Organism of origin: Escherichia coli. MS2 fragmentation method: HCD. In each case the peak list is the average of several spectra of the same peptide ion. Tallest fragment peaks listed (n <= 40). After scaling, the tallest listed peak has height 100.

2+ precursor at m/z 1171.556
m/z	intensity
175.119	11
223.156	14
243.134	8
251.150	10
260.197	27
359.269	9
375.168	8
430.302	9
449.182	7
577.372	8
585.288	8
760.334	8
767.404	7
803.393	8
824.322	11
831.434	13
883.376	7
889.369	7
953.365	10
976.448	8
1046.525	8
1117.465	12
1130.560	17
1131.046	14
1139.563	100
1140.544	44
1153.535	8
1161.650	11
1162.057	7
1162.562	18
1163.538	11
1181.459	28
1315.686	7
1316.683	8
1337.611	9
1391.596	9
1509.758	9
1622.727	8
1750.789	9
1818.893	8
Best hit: EM[+15.9949]FREDEPMPLTSGEFAVLK
Assignment confidence: probable, 90%
Mods: oxidation on M2
Molecular formula: C103H160N24O34S2
Intensity explained: 49%
Backbone bonds with an ion: 8 of 19
Protein: DNA-binding dual transcriptional regulator OmpR (ompR, P0AA16)
Taxon: Escherichia coli
Labelled peaks:
260.197 y2
359.269 y3
430.302 y4
577.372 y5
1161.650 y11
824.322 b6
953.365 b7
1181.459 b9
1391.596 b11
883.376 b15++
760.334 b6-CH4SO
889.369 b7-CH4SO
1117.465 b9-CH4SO
1139.563 p-CH4SO++
585.288 internal PLTSGE